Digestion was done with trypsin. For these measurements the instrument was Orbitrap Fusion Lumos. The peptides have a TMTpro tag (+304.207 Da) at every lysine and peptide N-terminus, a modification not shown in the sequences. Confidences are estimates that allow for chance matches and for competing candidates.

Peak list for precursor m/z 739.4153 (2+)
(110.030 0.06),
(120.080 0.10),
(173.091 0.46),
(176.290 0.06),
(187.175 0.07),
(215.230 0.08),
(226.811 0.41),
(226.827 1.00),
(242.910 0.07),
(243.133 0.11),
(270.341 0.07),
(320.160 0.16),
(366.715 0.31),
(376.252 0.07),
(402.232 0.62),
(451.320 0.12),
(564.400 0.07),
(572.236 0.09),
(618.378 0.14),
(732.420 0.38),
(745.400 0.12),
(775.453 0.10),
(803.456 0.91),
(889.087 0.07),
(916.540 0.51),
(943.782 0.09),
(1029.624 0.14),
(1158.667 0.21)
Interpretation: ALENALLEFPG (confidence 0.99)
Modified residues: only the fixed ones
Calculated mass: 1476.8149 Da
Explained intensity: 48%
Cleavages seen: 8 of 10
Residues the ladder does not order: L2-E3, P10-G11
Interpreted peaks:
ion	m/z
imm(F)	120.080
y2	173.091
internal-LE	243.133
y3	320.160
b1	376.252
b3	618.378
b4	732.420
b5	803.456
b6	916.540
b7	1029.624
b8	1158.667